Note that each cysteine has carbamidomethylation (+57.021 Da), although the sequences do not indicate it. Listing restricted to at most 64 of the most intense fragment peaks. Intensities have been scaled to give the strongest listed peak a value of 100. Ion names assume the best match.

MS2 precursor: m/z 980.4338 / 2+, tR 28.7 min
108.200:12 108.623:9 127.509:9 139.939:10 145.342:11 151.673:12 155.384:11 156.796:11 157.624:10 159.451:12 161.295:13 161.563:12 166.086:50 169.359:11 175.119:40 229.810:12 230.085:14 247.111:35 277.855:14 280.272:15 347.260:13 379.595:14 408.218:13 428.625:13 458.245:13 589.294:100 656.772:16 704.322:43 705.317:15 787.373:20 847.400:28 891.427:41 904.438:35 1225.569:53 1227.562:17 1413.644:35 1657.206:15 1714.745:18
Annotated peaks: 175.119 is y1 +R, 589.294 is y5, 704.322 is y6 +D, 904.438 is y8 +TV, 1225.569 is y11 +GTY, 1413.644 is y13 +ST, 247.111 is b2 +VM[Oxidation]
What it could be:
1) VM[Oxidation]EGNSTGTYTVDGEVER, 0.90
PTMs: oxidation on M2 | Formula: C79H126N22O34S | Monoisotopic mass: 1958.8528 Da | Mass error: +0.2 ppm | Intensity explained: 41% | Backbone bonds with an ion: 7 of 17 | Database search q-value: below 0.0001 | Protein: Cell surface protein (CUC04_06505, A0A2G9II70) | Organism: Prevotella intermedia | Observed mass: 1958.853 Da

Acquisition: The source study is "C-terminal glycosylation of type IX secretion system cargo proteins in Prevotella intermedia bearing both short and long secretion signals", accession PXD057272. Species: Prevotella intermedia ATCC 25611 = DSM 20706. Conditions of this sample: strain: ATCC 25611; medium: brain-heart infusion and tryptic soy broth with hemin, vitamin K and cysteine; time: 24 h growth. Protein cleavage by trypsin. Measured on Orbitrap Fusion Lumos.